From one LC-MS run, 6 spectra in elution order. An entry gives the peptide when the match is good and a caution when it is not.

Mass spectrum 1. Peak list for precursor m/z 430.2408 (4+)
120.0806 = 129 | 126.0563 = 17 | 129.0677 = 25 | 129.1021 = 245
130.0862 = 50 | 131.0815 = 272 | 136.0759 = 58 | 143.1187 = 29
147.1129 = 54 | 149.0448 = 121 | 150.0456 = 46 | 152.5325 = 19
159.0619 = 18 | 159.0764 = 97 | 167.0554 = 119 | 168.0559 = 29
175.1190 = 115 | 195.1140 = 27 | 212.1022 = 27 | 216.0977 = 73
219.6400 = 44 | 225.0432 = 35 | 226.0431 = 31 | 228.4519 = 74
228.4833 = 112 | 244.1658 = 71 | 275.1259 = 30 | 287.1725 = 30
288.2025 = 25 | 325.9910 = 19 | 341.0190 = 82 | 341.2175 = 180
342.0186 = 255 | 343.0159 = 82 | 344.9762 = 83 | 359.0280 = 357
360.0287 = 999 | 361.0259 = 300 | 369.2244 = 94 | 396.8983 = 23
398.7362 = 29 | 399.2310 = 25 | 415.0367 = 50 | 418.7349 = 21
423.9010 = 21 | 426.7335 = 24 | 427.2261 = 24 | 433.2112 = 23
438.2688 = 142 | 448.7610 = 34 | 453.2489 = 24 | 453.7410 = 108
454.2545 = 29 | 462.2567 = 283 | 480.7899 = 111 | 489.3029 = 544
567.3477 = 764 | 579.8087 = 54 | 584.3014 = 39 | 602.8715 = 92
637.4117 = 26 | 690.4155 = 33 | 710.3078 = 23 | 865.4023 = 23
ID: ERLKNPNAPM(+15.99)LPPPK
Estimated confidence: 90%
Marked peaks: y1-H2O at 129.1021; y1-NH3 at 130.0862; y1 at 147.1129; y4++ at 219.6400; y2 at 244.1658; y3 at 341.2175; b3 at 399.2310; b7++ at 426.7335; y4 at 438.2688; b8-H2O++ at 453.2489; b8-NH3++ at 453.7410; b8++ at 462.2567; b10++ at 584.3014

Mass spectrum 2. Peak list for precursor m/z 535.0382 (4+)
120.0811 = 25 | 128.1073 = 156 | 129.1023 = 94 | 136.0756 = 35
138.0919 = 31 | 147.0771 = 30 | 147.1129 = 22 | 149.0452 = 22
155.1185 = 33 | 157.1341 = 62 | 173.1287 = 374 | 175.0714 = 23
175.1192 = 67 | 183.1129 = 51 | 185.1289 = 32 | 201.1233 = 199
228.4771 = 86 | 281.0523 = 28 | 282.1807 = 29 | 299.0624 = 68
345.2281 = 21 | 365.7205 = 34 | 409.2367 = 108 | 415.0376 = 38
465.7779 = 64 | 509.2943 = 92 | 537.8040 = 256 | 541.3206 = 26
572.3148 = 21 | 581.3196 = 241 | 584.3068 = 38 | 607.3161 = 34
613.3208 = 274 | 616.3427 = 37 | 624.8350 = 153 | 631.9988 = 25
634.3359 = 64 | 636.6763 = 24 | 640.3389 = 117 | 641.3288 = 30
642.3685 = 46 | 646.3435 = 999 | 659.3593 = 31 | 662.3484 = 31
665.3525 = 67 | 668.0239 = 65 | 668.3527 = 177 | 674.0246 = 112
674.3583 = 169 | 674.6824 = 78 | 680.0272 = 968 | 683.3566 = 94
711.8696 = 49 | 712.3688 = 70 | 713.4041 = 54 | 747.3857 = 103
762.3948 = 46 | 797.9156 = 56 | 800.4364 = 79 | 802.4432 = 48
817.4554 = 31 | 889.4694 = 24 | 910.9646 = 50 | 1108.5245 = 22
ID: VTVSRATSSSSGSLSATGRLGR
Estimated confidence: 99%
Marked peaks: internal SS-CO at 147.0771; a2 at 173.1287; internal SS at 175.0714; y1 at 175.1192; b2-H2O at 183.1129; b2 at 201.1233; b3-H2O at 282.1807; y3 at 345.2281; y7++ at 365.7205; y8++ at 409.2367; y9++ at 465.7779; y10++ at 509.2943; y11++ at 537.8040; y5-NH3 at 541.3206; y12-H2O++ at 572.3148; y12++ at 581.3196; y18+++ at 584.3068; y19+++ at 613.3208; y13++ at 624.8350; y6-NH3 at 642.3685; y20+++ at 646.3435; y14++ at 668.3527; y21+++ at 680.0272; y15++ at 711.8696; y15++ isotope at 712.3688; y7-NH3 at 713.4041; y16++ at 762.3948; y17++ at 797.9156; y8-NH3 at 800.4364; b8 at 802.4432; b9 at 889.4694; y19-NH3++ at 910.9646

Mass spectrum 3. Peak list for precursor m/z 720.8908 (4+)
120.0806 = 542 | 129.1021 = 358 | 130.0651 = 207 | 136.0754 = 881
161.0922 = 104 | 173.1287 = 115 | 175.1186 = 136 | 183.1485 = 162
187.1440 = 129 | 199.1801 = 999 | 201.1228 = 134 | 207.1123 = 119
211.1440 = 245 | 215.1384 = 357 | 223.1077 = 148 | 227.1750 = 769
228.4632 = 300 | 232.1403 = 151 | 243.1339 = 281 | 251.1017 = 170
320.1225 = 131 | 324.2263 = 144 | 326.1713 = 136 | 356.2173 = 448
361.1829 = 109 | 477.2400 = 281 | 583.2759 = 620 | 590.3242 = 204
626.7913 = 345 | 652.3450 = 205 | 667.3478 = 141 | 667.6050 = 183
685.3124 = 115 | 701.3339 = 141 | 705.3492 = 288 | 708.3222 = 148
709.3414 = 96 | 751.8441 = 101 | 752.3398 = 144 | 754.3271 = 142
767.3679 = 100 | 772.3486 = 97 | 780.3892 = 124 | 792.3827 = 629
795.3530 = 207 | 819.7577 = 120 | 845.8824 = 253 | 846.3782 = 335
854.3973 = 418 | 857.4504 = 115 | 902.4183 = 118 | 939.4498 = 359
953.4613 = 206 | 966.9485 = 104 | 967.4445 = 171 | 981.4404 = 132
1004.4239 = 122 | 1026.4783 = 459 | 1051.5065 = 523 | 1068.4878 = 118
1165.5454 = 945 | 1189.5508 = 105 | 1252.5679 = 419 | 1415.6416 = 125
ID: LTPLILKPFGNSISRYNGEPEHIER
Estimated confidence: 60%
Other possibilities: something unlisted 40%
Marked peaks: Imm-F at 120.0806; Imm-Y at 136.0754; y1 at 175.1186; a2 at 187.1440; b2 at 215.1384; y18+++ at 701.3339; y6 at 780.3892; y18++ at 1051.5065
Probable second peptide in the scan: LLELTSSYSPDVSDYKEGR (3+, m/z 720.36): b2 at 227.1750; y2 at 232.1403; b3 at 356.2173; y3 at 361.1829; y6 at 767.3679; y7 at 854.3973; y8 at 953.4613; y9 at 1068.4878; y10 at 1165.5454; y12 at 1415.6416

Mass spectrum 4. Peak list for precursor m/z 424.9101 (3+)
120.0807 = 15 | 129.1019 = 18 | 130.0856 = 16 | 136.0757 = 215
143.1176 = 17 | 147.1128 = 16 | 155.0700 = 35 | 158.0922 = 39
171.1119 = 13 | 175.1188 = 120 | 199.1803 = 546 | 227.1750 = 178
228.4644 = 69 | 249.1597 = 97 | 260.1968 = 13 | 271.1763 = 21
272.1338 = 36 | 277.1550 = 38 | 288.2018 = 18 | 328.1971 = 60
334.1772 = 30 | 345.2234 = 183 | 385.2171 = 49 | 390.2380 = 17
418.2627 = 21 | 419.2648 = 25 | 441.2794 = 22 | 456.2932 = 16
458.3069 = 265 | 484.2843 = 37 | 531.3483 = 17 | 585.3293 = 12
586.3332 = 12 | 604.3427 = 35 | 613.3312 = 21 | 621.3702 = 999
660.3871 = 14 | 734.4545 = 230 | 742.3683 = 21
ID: RDIVEELSALK
Estimated confidence: 90%
Marked peaks: y1-H2O at 129.1019; y1-NH3 at 130.0856; y1 at 147.1128; y2 at 260.1968; b2 at 272.1338; b3 at 385.2171; y4 at 418.2627; a4 at 456.2932; b4 at 484.2843; y5 at 531.3483; a5 at 585.3293; b5 at 613.3312; y6 at 660.3871; b6 at 742.3683

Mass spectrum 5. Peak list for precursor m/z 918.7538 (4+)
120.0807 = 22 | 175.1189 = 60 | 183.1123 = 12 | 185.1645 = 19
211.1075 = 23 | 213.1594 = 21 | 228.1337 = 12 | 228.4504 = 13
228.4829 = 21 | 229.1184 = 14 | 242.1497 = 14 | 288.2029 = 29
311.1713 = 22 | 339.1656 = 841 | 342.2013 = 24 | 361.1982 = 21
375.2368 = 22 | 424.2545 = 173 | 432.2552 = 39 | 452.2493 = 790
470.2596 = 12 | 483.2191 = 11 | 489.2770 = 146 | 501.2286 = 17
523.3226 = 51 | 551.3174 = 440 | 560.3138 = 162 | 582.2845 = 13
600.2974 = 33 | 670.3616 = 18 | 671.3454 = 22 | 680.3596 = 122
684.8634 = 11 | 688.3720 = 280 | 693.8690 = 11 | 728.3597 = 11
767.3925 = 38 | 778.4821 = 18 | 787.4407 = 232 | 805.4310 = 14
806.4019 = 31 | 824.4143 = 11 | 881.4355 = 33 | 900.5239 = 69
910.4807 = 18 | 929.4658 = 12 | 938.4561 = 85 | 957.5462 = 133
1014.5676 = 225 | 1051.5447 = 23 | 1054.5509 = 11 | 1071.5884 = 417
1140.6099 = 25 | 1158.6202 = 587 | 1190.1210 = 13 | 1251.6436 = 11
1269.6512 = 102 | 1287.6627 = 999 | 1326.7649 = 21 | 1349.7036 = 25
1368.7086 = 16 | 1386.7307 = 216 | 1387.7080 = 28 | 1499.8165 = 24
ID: LPAGAVVGIPASFLGDLVINTNHPVVIHGHTVDWR
Estimated confidence: 60%
Other possibilities: QVELLLVADASM(+15.99)ARLYGRGLQHYLLTLASIANR 10%; something unlisted 30%
More than one peptide fits the precursor and some of the fragments.
Marked peaks (best match): Imm-F at 120.0807; y1 at 175.1189; y2 at 361.1982; b9 at 778.4821; y21++ at 1190.1210

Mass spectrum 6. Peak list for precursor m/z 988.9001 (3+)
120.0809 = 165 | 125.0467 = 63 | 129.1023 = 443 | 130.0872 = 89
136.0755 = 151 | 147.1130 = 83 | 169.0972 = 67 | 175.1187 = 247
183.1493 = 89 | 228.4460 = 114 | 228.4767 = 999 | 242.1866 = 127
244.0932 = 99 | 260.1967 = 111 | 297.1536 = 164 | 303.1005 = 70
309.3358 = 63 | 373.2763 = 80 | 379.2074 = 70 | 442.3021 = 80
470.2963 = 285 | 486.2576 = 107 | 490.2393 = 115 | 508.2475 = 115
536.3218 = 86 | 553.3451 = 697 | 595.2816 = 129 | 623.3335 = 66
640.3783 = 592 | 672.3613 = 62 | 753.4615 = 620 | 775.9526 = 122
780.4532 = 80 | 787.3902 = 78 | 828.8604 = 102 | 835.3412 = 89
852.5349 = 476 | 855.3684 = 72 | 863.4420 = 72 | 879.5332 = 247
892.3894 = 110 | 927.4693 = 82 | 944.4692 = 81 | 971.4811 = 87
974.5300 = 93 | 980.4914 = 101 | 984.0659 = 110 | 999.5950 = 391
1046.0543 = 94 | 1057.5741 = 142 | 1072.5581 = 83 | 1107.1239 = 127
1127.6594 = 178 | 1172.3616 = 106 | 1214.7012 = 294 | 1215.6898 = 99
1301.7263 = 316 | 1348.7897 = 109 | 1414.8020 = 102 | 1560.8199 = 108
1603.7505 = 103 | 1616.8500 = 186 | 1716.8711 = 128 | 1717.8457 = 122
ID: KIEVPAQLKELVSDLSSQFVISPPALR
Estimated confidence: 99%
Marked peaks: Imm-F at 120.0809; internal PA at 169.0972; y1 at 175.1187; b2 at 242.1866; internal PAQ at 297.1536; a4 at 442.3021; b4 at 470.2963; y5-NH3 at 536.3218; y5 at 553.3451; y6 at 640.3783; y7 at 753.4615; b14++ at 775.9526; y8 at 852.5349; b8 at 879.5332; b18-H2O++ at 974.5300; y9 at 999.5950; y10 at 1127.6594; y11 at 1214.7012; y12 at 1301.7263; y13 at 1414.8020; y15 at 1616.8500

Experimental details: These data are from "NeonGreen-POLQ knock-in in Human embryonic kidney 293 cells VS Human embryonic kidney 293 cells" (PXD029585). Taxon: Homo sapiens. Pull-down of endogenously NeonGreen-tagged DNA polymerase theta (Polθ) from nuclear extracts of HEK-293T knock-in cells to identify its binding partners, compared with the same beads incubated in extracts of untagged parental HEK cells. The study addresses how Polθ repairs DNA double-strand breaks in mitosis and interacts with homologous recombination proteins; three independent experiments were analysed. Sample conditions: strain: HEK-293T; material: nuclear extract; extract: mNeonGreen-Trap immunoprecipitation. Proteins were digested with trypsin. MS/MS on Orbitrap Exploris 480, fragmentation by HCD.